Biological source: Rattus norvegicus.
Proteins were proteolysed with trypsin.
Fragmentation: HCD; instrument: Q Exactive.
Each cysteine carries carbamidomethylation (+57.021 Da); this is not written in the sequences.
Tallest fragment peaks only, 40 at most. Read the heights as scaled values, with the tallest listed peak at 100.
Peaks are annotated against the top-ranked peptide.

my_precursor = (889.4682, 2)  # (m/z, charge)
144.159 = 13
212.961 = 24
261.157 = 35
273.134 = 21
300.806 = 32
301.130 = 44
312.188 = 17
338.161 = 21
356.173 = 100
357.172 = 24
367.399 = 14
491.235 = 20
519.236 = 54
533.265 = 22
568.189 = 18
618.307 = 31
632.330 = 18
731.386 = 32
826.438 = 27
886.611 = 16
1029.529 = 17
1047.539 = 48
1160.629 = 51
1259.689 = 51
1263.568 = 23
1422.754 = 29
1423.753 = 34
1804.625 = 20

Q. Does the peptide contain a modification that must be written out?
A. No modification to report.

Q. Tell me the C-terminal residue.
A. Lysine [K].

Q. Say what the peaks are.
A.
261.157 → y2
533.265 → y5
632.330 → y6
1160.629 → y11
1259.689 → y12
1422.754 → y13
356.173 → b3
519.236 → b4
618.307 → b5
731.386 → b6
1047.539 → b9
338.161 → b3-H2O
1029.529 → b9-H2O
273.134 → internal HY-CO
301.130 → internal HY
1423.753 → y13+i

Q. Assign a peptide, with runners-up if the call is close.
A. FAHYVITSQVVNSANK (99%)

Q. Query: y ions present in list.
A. y2, y5, y6, y11, y12 and y13.

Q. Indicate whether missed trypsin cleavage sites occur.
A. None present.

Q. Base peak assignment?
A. The peak at m/z 356.173 is b3: the first 3 residues (FAH), charge 1+.